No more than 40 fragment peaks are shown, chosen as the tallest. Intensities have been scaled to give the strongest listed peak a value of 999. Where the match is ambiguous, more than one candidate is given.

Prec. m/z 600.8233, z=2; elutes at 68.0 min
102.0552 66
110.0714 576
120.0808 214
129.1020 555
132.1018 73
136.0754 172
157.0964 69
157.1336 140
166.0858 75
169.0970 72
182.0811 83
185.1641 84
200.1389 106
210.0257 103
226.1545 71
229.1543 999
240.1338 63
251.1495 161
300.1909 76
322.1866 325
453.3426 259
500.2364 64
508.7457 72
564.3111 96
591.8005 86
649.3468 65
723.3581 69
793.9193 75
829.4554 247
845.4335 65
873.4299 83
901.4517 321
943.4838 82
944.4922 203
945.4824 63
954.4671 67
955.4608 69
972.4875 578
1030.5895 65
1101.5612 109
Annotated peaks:
* 229.1543 = y(2)
* 972.4875 = b(9)
* 129.1020 = a(2)
* 901.4517 = b(8)
* 829.4554 = y(7)
* 120.0808 = immonium F
* 944.4922 = a(9)
* 1101.5612 = y(10)
* 300.1909 = y(3)
* 132.1018 = y(1)
* 169.0970 = int AP
* 955.4608 = b(9)-NH3
* 157.0964 = b(2)
* 102.0552 = immonium E
* 240.1338 = b(3)-H2O
Hits:
1. VGTNPRFEAPL (prob. 0.99)
Chemical formula: C54H85N15O16 | Precursor mass error: +1.8 ppm | Intensity explained: 54% | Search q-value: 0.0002 | From protein: NADH-ubiquinone oxidoreductase 75 kDa subunit, mitochondrial (NDUFS1, P28331) | Protein positions: 403-413 | Protein's organism: Homo sapiens | Observed mass: 1199.632 Da

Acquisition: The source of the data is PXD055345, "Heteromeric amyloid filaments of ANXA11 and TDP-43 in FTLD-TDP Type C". The sample under study is from Homo sapiens. Proteins were digested with chymotrypsin. Run on Q Exactive Plus, fragmented with HCD.